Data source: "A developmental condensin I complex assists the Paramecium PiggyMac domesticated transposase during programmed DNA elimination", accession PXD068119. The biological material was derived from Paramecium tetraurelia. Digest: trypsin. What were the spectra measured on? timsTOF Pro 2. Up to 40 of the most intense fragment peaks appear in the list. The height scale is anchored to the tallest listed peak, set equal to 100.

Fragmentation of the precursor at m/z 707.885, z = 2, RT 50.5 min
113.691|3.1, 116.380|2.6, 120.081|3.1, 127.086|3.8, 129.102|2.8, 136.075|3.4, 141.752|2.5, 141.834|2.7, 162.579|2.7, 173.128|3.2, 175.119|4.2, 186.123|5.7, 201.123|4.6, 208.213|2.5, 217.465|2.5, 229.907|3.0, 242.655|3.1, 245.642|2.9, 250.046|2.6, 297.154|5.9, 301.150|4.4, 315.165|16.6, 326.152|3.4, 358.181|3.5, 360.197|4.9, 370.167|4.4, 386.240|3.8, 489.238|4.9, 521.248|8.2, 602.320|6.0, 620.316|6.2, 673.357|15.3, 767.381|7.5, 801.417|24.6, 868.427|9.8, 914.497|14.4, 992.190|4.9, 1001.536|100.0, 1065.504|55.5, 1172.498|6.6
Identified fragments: 175.119 y(1) +R, 360.197 y(3) +GQ, 489.238 y(4) +E, 602.320 y(5) +L, 673.357 y(6) +A, 801.417 y(7) +Q, 914.497 y(8) +L, 1001.536 y(9) +S, 201.123 b(2) +IS, 315.165 b(3) +N, 297.154 b(3)-H2O, 173.128 a(2), 301.150 internal SNV
Top candidate: ISNVSLQALEGQR (prob. 99%)
PTMs: none
Chemical formula: C59H103N19O21
Calculated mass: 1413.7576 Da
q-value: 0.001